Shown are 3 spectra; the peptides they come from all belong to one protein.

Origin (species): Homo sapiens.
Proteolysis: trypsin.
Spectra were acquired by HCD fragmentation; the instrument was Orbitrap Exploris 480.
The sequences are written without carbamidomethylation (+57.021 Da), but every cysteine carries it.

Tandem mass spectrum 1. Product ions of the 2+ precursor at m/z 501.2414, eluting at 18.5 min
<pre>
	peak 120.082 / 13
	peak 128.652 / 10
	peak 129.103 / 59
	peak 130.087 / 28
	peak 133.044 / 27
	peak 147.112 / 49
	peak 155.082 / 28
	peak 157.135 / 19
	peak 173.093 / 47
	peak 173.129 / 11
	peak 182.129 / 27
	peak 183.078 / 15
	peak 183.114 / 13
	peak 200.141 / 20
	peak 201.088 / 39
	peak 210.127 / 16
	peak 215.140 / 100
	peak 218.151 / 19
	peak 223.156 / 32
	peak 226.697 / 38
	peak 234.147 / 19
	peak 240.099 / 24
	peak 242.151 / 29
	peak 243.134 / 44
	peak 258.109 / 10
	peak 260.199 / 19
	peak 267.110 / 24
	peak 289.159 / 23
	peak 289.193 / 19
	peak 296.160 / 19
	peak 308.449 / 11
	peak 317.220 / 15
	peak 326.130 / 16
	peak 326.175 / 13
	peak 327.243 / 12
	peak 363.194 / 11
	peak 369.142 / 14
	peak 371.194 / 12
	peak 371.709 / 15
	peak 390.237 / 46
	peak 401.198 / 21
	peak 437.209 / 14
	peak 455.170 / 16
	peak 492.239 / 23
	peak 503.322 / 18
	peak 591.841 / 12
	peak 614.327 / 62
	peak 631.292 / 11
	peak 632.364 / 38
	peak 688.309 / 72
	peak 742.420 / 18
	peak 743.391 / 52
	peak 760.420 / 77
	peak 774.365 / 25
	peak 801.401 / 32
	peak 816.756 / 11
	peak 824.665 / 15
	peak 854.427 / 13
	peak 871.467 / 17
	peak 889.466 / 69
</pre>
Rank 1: EALGMHESK (confidence 99%)
Peaks accounted for:
* 688.309 = y6
* 129.103 = y1-H2O
* 147.112 = y1
* 173.093 = a2
* 201.088 = b2
* 801.401 = y7
* 242.151 = internal ALG
* 130.087 = y1-NH3
* 492.239 = parent-H2O++
* 401.198 = y7++
* 234.147 = y2
* 296.160 = b3-H2O
* 455.170 = internal GMHE
* 326.130 = internal GMH
* 183.078 = b2-H2O
* 854.427 = y8-H2O
* 371.194 = b4
* 363.194 = y3
* 631.292 = y5

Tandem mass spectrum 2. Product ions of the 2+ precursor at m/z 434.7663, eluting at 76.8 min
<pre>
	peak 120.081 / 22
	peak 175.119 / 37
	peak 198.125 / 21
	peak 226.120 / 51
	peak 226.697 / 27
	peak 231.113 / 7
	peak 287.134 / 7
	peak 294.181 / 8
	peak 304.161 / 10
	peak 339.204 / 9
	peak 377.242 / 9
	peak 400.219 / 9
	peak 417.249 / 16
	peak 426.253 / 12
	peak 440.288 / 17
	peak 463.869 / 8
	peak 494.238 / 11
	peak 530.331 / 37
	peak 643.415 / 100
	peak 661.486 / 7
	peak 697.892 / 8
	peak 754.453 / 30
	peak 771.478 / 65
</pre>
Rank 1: PQLLLER (confidence 99%)
Peaks accounted for:
* 643.415 = y5
* 771.478 = y6
* 226.120 = b2
* 175.119 = y1
* 530.331 = y4
* 754.453 = y6-NH3
* 198.125 = a2
* 417.249 = y3
* 426.253 = parent-NH3++
* 304.161 = y2
* 339.204 = b3
* 400.219 = y3-NH3
* 287.134 = y2-NH3

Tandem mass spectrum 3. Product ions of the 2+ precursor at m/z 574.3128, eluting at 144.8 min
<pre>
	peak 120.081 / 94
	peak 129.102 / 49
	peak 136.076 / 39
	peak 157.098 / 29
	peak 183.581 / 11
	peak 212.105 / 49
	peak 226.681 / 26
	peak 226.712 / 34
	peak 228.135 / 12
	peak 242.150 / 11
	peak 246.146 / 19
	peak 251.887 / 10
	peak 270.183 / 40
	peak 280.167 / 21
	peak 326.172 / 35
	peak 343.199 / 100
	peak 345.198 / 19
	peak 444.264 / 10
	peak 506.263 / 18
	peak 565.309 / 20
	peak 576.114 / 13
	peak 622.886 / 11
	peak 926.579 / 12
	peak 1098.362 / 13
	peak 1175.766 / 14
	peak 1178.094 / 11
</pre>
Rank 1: GVLMAGLYPNL (confidence 99%)
Peaks accounted for:
* 343.199 = y3
* 129.102 = a2
* 212.105 = internal PN
* 270.183 = b3
* 136.076 = Imm-Y
* 326.172 = y3-NH3
* 157.098 = b2
* 565.309 = parent-H2O++
* 246.146 = y2
* 506.263 = y4
* 228.135 = y2-H2O
* 242.150 = internal AGL

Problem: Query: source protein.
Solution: ATP-dependent RNA helicase DHX30 (DHX30, Q7L2E3).

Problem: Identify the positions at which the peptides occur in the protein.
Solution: PQLLLER (468-474), EALGMHESK (690-698), GVLMAGLYPNL (1017-1027).

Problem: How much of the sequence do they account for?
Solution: Coverage = 27/1194 residues = 2%.